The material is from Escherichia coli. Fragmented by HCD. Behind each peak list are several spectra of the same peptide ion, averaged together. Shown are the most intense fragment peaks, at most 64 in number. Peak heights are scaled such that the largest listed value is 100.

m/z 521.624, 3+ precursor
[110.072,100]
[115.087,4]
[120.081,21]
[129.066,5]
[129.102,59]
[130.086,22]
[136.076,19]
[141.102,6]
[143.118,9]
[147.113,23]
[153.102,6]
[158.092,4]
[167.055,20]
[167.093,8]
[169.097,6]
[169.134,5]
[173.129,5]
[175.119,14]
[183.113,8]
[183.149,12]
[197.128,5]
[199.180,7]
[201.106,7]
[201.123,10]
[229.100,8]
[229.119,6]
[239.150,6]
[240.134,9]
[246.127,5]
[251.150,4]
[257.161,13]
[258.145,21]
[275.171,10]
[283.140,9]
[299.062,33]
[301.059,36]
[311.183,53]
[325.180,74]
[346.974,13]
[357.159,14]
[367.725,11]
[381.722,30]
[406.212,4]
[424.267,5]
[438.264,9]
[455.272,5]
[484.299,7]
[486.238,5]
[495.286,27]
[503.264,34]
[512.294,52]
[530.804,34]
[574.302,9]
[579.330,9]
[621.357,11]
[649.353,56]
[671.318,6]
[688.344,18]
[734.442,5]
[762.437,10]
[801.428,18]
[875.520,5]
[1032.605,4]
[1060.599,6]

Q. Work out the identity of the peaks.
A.
m/z 110.072: Imm-H
m/z 120.081: b2-17^2
m/z 129.066: int. AG
m/z 129.102: y1-18
m/z 130.086: y1-17
m/z 141.102: int. AP-28
m/z 147.113: y1
m/z 169.097: int. AP
m/z 201.106: int. PM-28
m/z 229.100: int. PM
m/z 239.150: b2-17
m/z 251.150: int. HL
m/z 257.161: y2-18
m/z 258.145: y2-17
m/z 275.171: y2
m/z 283.140: int. NAP
m/z 325.180: b6^2
m/z 357.159: int. PMQ
m/z 381.722: b7^2
m/z 406.212: y3
m/z 438.264: b8^2
m/z 455.272: b4
m/z 484.299: a5
m/z 486.238: y4-17
m/z 495.286: b9^2
m/z 503.264: y4
m/z 512.294: b5
m/z 530.804: b10^2
m/z 574.302: y5
m/z 579.330: b11^2
m/z 621.357: a6
m/z 649.353: b6
m/z 671.318: y6-17
m/z 688.344: y6
m/z 734.442: a7
m/z 762.437: b7
m/z 801.428: y7
m/z 875.520: b8
m/z 1032.605: a10
m/z 1060.599: b10

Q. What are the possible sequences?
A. RVQAGHLINAPMQK (prob. 0.99)

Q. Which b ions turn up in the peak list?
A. b4, b5, b6, b7, b8, b9, b10 and b11.

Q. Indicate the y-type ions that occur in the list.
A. y1, y2, y3, y4, y5, y6 and y7.